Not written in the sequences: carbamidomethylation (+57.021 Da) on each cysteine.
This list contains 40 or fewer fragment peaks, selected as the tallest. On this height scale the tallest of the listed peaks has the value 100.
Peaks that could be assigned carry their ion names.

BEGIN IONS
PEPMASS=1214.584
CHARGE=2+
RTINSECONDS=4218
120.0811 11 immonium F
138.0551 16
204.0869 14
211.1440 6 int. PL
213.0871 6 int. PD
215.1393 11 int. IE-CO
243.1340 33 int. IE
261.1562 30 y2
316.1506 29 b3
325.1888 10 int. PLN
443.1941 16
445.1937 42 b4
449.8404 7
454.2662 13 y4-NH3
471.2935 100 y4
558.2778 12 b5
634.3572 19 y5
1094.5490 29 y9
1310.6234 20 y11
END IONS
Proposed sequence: SDIEIENGFISEPDFTYPLNK
Est. probability: 0.90
Competing matches: none
Chemical formula: C110H162N24O38
Theoretical neutral mass: 2427.1482 Da
Bond coverage: 8 of 20
From protein: Complement factor H (CFH, F7E3H8)
Position in protein: 459-479
Protein's organism: Equus caballus
Neutral mass: 2427.153 Da

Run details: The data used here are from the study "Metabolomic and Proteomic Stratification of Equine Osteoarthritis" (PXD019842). The sample under study is from Equus caballus. The sample: material: synovial fluid; extract: ProteoMiner depleted. Peptides were produced with trypsin as the protease. Recorded on Q Exactive.